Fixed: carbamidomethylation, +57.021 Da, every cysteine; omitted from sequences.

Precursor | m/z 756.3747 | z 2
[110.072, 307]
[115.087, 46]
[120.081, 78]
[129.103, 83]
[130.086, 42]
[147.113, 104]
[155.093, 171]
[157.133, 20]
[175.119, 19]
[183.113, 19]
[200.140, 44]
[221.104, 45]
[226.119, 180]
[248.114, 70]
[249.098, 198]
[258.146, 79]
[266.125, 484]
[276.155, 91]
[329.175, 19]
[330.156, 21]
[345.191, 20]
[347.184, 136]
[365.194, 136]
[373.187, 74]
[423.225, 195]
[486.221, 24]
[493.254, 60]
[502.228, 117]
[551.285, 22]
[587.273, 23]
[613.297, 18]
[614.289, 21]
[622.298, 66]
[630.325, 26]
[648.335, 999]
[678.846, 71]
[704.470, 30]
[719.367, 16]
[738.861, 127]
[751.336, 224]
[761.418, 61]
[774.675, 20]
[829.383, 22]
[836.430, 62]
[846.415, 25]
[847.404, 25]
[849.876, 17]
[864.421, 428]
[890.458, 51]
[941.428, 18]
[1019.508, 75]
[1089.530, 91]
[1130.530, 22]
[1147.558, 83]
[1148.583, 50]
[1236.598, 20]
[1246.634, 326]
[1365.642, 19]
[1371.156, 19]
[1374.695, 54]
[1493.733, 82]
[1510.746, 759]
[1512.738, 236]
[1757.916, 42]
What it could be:
1) HQVQEEIPQFEK	0.99
Mods: none | Theoretical neutral mass: 1510.7416 Da | Mass error: -4.5 ppm | Intensity explained: 73% | Backbone bonds with an ion: 11 of 11 | Observed mass: 1510.735 Da | Residues whose order the peaks leave open: none
Ions assigned:
[110.072, 307] = imm H
[115.087, 46] = unknown
[120.081, 78] = imm F
[129.103, 83] = y1-H2O+
[130.086, 42] = y1-NH3+
[147.113, 104] = y1+
[155.093, 171] = unknown
[157.133, 20] = unknown
[175.119, 19] = unknown
[183.113, 19] = unknown
[200.140, 44] = unknown
[221.104, 45] = unknown
[226.119, 180] = int PQ
[248.114, 70] = b2-H2O+
[249.098, 198] = b2-NH3+
[258.146, 79] = y2-H2O+
[266.125, 484] = b2+
[276.155, 91] = y2+
[329.175, 19] = unknown
[330.156, 21] = unknown
[345.191, 20] = unknown
[347.184, 136] = b3-H2O+
[365.194, 136] = b3+
[373.187, 74] = int PQF
[423.225, 195] = y3+
[486.221, 24] = int VQEE
[493.254, 60] = b4+
[502.228, 117] = int PQFE
[551.285, 22] = y4+
[587.273, 23] = unknown
[613.297, 18] = unknown
[614.289, 21] = unknown
[622.298, 66] = b5+
[630.325, 26] = y5-H2O+
[648.335, 999] = y5+
[678.846, 71] = y11-H2O++
[704.470, 30] = unknown
[719.367, 16] = unknown
[738.861, 127] = unknown
[751.336, 224] = b6+
[761.418, 61] = y6+
[774.675, 20] = unknown
[829.383, 22] = unknown
[836.430, 62] = a7+
[846.415, 25] = b7-H2O+
[847.404, 25] = b7-NH3+
[849.876, 17] = unknown
[864.421, 428] = b7+
[890.458, 51] = y7+
[941.428, 18] = unknown
[1019.508, 75] = y8+
[1089.530, 91] = b9+
[1130.530, 22] = y9-NH3+
[1147.558, 83] = y9+
[1148.583, 50] = unknown
[1236.598, 20] = b10+
[1246.634, 326] = y10+
[1365.642, 19] = b11+
[1371.156, 19] = unknown
[1374.695, 54] = y11+
[1493.733, 82] = unknown
[1510.746, 759] = unknown
[1512.738, 236] = unknown
[1757.916, 42] = unknown

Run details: Sample origin: Sordaria macrospora. Mycelium grown 3 d in liquid BMM; anti-TagRFP-T immunoprecipitation on Protein G Dynabeads; SDS-PAGE, lanes cut into 4 pieces, tryptic in-gel digestion, C18 StageTips; nanoLC C18 94 min gradient, Q Exactive HF, top10 HCD DDA; MaxQuant LFQ. Sample details: material: mycelium; medium: biomalt maize medium (BMM), liquid; time: 3 days growth; extract: anti-TagRFP-T pulldown, in-gel tryptic digest. Proteins were cut into peptides with trypsin. Source instrument: Q Exactive HF. The software merged each recognised isotope cluster into one peak at charge 1.